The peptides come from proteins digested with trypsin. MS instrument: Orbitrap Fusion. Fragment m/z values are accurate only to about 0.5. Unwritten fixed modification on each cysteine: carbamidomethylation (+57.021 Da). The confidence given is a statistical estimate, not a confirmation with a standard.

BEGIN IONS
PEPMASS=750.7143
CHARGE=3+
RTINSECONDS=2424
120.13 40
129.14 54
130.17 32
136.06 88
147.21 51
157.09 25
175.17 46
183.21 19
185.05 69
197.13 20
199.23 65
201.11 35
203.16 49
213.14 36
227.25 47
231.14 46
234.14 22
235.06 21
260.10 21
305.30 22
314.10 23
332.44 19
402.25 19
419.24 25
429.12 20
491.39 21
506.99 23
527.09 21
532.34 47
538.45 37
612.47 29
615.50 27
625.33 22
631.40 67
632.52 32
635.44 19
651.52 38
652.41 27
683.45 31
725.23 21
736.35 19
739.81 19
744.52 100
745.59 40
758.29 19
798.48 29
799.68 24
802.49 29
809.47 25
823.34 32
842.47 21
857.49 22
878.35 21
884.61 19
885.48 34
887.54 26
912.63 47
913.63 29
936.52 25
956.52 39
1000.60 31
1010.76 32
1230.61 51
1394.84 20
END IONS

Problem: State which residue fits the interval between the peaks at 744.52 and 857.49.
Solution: With a residue mass of 113.08, leucine or isoleucine (L/I) matches the gap of 112.97.

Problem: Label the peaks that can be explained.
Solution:
mz,ion
147.21,y1
234.14,y2
305.30,y3
419.24,y4
532.34,y5
631.40,y6
744.52,y7
857.49,y8
878.35,y16 2+
1010.76,y18 2+
231.14,b2
842.47,b7
1230.61,b11
129.14,y1-H2O
402.25,y4-NH3
213.14,b2-H2O
203.16,a2
136.06,imm Y
632.52,y6 iso1
745.59,y7 iso1

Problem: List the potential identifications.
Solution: TEYTPHLDTGDYIIVINASK
P(correct): 0.98

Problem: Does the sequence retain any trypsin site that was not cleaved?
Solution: Missed sites: 0.

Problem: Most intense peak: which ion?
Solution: The ion observed at m/z 744.52 is y7. It represents the last 7 residues (IVINASK), charge 1+.

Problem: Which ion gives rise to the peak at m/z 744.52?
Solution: m/z 744.52 is identified as y7, representing the last 7 residues (IVINASK), charge 1+.

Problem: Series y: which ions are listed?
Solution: y1, y2, y3, y4, y5, y6, y7, y8, y16 and y18.